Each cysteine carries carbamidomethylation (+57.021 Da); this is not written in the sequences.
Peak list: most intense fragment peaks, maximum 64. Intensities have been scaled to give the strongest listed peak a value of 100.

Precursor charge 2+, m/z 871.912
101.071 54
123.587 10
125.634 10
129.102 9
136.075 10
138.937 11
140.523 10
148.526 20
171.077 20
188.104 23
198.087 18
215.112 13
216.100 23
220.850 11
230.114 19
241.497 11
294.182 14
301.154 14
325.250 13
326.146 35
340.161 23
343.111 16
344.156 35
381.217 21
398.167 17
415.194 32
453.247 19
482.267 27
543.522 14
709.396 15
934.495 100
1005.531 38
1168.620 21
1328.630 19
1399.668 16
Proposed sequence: NTQACYAPQNLTSFK (confidence 99%)
Mods: only the fixed ones
Chemical formula: C75H115N21O25S
Calculated mass: 1741.8094 Da
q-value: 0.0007
Neutral mass: 1741.809 Da
Order not fixed by the main ion series: N1-T2, P8-Q9, N10-L11, F14-K15
Interpreted peaks:
101.071 54 Q immonium
123.587 10 unknown
125.634 10 unknown
129.102 9 y1-H2O
136.075 10 Y immonium
138.937 11 unknown
140.523 10 unknown
148.526 20 unknown
171.077 20 unknown
188.104 23 a2
198.087 18 b2-H2O
215.112 13 unknown
216.100 23 b2
220.850 11 unknown
230.114 19 internal-TQ
241.497 11 unknown
294.182 14 y2
301.154 14 internal-TQA
325.250 13 unknown
326.146 35 b3-H2O
340.161 23 internal-PQN
343.111 16 unknown
344.156 35 b3
381.217 21 y3
398.167 17 b4-NH3
415.194 32 b4
453.247 19 internal-PQNL
482.267 27 y4
543.522 14 unknown
709.396 15 y6
934.495 100 y8
1005.531 38 y9
1168.620 21 y10
1328.630 19 y11
1399.668 16 y12

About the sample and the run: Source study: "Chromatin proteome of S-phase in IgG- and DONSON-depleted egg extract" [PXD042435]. Source organism: Xenopus laevis. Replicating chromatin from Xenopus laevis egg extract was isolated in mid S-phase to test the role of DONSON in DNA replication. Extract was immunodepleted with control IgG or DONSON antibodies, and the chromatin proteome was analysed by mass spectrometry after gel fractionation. Sample conditions: material: egg extract replicating chromatin; fraction: band 09. Digested with trypsin. The experiment used Orbitrap Fusion Lumos as its mass spectrometer.